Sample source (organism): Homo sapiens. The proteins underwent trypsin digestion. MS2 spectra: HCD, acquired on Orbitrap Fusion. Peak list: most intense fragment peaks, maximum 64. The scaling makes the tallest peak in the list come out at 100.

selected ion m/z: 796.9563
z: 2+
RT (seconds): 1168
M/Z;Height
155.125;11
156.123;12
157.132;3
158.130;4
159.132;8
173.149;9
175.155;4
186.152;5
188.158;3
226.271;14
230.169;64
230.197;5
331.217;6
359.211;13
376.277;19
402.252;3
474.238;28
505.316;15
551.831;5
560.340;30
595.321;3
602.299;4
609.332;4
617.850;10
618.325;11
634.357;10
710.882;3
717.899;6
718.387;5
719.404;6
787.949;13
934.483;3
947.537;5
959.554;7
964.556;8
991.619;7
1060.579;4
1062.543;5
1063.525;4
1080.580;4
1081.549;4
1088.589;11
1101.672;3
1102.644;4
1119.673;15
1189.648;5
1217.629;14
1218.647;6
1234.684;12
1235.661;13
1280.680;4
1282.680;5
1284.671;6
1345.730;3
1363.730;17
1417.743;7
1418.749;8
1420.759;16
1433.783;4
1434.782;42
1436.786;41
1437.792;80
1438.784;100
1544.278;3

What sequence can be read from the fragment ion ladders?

The neutral mass calculated from the precursor m/z 796.9563 and charge 2+ is 1591.898 Da.

From a start of water plus a proton (19.018), the y ions read from the C-terminal end:
y1 376.277: +357.259 = K(+229.16)
y2 505.316: +129.039 = E
y3 634.357: +129.041 = E
y4 991.619: +357.262 = K(+229.16)
y5 1119.673: +128.054 = Q
y6 1234.684: +115.011 = D
Step from the final y ion to the whole peptide (MH+): 358.22 = E with the terminal +229.16

The b-ion series, read from the N-terminus, with a start of 1.007 (one proton):
b1 359.211: +358.204 = E with the terminal +229.16
b2 474.238: +115.027 = D
b3 602.299: +128.061 = Q
b4 959.554: +357.255 = K(+229.16)
b5 1088.589: +129.035 = E
b6 1217.629: +129.040 = E
Last b ion to whole peptide (MH+, less water): 357.27 = K(+229.16)

matched_peptide = [TMT6plex]-EDQK[TMT6plex]EEK[TMT6plex]; calculated_mass = 1591.903 Da.

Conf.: 0.99
Explained peaks:
230.169  cleaved tag
560.340  y5 2+
474.238  b2
376.277  y1
1119.673  y5
505.316  y2
1217.629  b6
787.949  precursor-H2O 2+
359.211  b1
1234.684  y6
1088.589  b5
617.850  y6 2+
634.357  y3
959.554  b4
991.619  y4
331.217  a1
1189.648  a6
551.831  y5-NH3 2+
1102.644  y5-NH3
602.299  b3
609.332  b6 2+
1101.672  y5-H2O